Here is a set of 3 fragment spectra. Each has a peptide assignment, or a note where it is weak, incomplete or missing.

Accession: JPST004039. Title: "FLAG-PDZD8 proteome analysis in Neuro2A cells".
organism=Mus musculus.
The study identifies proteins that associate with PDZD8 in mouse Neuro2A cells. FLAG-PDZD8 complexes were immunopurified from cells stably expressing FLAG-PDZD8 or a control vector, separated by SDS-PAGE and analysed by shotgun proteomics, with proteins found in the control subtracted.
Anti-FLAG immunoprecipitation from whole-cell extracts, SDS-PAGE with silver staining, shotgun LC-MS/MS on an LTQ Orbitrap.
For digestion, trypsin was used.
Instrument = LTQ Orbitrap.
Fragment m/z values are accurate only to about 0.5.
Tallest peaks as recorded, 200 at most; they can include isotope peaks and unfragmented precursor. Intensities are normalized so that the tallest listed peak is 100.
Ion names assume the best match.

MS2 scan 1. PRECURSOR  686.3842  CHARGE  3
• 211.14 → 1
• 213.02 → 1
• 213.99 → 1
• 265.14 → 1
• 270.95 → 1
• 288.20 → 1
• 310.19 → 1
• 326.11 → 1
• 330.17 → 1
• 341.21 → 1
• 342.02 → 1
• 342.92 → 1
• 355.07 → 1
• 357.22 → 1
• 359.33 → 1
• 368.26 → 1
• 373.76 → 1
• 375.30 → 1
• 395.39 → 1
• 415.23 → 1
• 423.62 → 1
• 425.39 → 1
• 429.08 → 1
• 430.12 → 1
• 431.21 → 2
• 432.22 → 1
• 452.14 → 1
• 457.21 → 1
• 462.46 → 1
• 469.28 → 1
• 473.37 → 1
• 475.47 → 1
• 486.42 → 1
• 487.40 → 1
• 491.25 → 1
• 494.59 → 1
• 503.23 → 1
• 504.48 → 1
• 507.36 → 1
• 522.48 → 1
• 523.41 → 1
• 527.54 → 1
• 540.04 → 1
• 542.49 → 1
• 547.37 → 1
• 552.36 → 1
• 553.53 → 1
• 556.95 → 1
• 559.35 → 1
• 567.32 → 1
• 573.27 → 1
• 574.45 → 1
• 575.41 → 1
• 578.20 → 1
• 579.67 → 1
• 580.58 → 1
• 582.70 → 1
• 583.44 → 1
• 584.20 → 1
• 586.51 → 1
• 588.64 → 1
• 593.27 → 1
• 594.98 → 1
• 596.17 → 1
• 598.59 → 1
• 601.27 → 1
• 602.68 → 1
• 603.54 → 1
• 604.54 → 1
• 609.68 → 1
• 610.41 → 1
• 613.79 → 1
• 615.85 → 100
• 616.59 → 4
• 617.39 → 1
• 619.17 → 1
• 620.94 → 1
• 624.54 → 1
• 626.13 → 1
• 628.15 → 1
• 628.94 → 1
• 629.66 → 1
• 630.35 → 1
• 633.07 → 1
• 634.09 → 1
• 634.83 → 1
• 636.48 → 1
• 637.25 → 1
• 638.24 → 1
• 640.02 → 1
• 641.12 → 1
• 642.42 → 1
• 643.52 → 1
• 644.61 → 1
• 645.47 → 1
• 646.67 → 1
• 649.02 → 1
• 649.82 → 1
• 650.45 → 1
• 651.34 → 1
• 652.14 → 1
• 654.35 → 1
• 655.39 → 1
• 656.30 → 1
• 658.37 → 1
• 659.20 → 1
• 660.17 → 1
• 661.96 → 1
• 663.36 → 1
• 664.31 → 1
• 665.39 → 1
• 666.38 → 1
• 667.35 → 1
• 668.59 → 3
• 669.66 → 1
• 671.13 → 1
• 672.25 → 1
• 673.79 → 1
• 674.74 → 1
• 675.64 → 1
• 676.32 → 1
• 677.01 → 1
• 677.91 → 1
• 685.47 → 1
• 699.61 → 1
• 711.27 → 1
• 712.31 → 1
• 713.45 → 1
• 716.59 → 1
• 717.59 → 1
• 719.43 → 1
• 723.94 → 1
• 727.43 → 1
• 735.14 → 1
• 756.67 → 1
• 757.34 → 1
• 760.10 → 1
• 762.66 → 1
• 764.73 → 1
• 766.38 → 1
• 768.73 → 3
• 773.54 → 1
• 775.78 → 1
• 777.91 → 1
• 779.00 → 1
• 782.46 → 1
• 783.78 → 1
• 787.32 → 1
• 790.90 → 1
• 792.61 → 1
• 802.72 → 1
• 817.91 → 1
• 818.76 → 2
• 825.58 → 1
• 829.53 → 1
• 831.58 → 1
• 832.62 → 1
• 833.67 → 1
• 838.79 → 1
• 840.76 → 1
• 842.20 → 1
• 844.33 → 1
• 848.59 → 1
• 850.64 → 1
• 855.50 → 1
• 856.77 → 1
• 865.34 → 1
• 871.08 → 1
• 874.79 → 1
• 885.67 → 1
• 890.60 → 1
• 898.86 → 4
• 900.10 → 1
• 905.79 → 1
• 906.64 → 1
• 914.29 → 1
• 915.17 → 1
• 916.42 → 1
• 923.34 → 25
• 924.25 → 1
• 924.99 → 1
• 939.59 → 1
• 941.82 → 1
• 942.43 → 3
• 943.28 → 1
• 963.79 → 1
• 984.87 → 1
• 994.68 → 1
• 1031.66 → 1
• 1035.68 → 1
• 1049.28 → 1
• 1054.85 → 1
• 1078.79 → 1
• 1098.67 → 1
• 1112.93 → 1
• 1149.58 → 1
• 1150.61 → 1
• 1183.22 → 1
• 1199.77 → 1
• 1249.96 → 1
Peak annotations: 615.85 = y16+++; 923.34 = y16++; 616.59 = y5+; 898.86 = b16++; 942.43 = b17++
Shortlist:
- LVPLVN(+0.98)GVREFSEIQLSR (40%)
- LVPLVNGVREFSEIQ(+0.98)LSR (10%)
- something else (50%)
Observed mass: 2056.131 Da

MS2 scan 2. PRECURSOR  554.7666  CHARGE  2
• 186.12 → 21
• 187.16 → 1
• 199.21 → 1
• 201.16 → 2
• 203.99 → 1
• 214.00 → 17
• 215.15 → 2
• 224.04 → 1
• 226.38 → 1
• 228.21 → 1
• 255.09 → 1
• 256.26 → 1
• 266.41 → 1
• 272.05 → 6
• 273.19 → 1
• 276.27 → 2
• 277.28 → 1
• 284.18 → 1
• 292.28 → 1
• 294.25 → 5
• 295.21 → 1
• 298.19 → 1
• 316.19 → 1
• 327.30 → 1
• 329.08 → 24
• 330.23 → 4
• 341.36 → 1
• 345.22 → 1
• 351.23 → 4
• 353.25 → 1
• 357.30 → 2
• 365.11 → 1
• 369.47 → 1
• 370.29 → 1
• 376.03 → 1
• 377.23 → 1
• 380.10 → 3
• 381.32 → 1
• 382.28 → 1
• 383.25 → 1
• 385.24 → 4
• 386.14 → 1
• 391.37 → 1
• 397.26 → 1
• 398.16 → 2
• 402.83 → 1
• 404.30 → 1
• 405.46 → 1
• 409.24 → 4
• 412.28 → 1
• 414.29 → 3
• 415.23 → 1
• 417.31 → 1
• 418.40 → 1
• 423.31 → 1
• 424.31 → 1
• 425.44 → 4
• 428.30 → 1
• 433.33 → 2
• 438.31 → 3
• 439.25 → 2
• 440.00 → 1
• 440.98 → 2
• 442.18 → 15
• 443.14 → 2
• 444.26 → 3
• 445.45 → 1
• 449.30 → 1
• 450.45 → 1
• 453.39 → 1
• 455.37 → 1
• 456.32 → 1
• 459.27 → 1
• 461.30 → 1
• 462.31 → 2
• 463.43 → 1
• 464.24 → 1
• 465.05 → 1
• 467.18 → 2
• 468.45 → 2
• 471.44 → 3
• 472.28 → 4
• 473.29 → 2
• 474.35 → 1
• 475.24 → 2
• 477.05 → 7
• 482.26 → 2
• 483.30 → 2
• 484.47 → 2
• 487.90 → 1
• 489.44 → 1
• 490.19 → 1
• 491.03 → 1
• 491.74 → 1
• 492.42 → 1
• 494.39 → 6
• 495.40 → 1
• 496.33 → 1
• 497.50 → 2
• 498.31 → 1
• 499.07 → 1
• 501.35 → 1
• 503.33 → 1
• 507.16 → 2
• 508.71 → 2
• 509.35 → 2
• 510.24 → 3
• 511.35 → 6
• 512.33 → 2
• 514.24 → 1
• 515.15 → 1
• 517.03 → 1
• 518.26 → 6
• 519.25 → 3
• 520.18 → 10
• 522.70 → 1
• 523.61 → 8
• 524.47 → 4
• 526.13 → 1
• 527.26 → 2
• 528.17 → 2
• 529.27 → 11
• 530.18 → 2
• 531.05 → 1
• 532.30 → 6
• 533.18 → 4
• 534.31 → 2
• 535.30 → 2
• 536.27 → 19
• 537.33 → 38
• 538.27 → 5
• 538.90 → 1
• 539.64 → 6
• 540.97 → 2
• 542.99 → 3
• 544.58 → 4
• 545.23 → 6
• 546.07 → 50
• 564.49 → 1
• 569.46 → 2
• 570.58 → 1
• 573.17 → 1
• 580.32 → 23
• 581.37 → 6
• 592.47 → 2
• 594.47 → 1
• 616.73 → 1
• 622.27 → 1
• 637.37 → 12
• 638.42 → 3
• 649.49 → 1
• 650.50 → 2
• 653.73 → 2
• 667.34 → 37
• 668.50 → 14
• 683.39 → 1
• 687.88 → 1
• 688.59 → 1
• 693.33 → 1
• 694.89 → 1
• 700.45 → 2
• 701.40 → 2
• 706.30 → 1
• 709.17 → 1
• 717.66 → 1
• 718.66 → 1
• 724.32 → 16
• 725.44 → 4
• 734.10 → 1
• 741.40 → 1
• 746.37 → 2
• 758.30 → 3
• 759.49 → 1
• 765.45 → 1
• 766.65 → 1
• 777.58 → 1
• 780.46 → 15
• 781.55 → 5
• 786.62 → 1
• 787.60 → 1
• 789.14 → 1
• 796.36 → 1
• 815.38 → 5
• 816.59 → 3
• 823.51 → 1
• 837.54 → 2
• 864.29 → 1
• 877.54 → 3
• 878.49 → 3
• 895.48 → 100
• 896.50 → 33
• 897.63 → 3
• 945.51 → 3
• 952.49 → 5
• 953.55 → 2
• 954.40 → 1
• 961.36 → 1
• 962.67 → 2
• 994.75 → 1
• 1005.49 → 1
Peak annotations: 895.48 = y8+; 546.07 = precursor-H2O++; 667.34 = y6+; 896.50 = y8+ 13C; 329.08 = b3+; 580.32 = y5+; 186.12 = a2+; 214.00 = b2+; 780.46 = y7+; 442.18 = b4+; 668.50 = y6+ 13C; 529.27 = b5+; 581.37 = y5+ 13C; 511.35 = b5-H2O+; 815.38 = b8+; 781.55 = y7+ 13C; 294.25 = y2+; 409.24 = y3+; 878.49 = y8-NH3+; 945.51 = b9-NH3+; 414.29 = a4+; 276.27 = y2-H2O+; 443.14 = b4+ 13C; 512.33 = b5-H2O+ 13C; 530.18 = b5+ 13C
Shortlist:
- (+57.02)-GVDLSGNDFK (70%)
- something else (30%)
Observed mass: 1107.519 Da

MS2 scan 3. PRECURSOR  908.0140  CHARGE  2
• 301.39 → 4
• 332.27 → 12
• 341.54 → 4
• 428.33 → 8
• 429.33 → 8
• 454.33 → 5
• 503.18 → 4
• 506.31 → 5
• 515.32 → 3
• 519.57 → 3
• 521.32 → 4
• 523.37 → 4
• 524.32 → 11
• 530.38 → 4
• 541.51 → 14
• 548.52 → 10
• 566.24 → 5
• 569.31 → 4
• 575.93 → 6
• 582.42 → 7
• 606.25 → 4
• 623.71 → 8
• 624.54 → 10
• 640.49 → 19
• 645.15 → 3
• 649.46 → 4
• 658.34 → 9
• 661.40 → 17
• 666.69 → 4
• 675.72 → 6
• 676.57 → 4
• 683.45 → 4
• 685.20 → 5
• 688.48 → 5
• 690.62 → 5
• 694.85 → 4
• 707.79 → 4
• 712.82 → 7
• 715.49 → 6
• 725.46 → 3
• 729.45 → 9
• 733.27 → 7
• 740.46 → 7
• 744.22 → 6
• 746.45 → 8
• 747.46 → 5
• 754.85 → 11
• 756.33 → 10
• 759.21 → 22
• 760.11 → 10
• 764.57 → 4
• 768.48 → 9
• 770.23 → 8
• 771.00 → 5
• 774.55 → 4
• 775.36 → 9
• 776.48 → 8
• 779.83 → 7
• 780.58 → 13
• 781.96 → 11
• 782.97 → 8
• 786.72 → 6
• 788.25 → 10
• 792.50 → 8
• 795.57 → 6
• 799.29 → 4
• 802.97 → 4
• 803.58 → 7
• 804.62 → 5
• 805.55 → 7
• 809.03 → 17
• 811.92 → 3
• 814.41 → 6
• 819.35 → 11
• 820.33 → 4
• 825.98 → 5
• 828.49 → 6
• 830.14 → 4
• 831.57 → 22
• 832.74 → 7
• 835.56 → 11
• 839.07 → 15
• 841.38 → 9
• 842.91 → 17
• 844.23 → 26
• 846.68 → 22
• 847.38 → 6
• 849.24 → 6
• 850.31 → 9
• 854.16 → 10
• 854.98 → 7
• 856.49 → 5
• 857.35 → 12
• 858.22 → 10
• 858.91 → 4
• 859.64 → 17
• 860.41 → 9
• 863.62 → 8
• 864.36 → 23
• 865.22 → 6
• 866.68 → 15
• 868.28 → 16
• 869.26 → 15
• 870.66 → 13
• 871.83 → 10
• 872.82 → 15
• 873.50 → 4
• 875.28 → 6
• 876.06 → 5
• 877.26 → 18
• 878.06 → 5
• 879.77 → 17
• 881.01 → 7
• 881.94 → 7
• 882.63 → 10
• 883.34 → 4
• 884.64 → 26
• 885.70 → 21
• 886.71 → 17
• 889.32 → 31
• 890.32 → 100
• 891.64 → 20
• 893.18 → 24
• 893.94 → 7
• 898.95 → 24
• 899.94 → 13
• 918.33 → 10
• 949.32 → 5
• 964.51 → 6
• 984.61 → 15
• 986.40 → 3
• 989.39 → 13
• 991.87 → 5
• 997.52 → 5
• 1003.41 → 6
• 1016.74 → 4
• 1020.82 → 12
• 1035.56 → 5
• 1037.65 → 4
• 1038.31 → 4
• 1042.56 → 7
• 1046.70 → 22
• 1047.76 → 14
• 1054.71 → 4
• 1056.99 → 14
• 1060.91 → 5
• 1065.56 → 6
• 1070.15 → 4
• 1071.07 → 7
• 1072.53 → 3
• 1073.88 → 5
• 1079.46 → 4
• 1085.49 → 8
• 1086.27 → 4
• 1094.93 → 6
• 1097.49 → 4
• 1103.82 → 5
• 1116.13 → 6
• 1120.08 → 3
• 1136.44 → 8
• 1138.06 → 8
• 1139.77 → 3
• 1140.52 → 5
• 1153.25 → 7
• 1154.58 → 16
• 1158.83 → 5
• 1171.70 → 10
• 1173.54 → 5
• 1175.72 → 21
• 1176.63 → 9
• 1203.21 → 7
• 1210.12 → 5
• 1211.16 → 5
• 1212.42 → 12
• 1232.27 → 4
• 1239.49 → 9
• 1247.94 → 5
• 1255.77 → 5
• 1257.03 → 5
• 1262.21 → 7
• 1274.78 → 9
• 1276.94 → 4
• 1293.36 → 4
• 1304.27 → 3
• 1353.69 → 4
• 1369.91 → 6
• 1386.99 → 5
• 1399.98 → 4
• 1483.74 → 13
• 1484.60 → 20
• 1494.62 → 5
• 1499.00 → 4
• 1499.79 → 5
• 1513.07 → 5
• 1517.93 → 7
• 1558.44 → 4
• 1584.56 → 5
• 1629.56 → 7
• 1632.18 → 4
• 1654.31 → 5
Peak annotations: 844.23 = y16++; 898.95 = precursor-H2O++; 1046.70 = y10+; 831.57 = y8+; 759.21 = y14++; 1175.72 = y11+; 640.49 = b6+; 661.40 = y6+; 1154.58 = b11+; 984.61 = b9+; 1047.76 = y10+ 13C; 1483.74 = b14+; 332.27 = y3+; 1274.78 = y12+; 1176.63 = y11+ 13C; 428.33 = b4+; 832.74 = y8+ 13C; 1369.91 = y13-H2O+; 1255.77 = b12+; 774.55 = y7+; 523.37 = b5-H2O+
Shortlist:
- (+57.02)-AAVELVEKSGITLDGKK (70%)
- something else (30%)
Observed mass: 1814.013 Da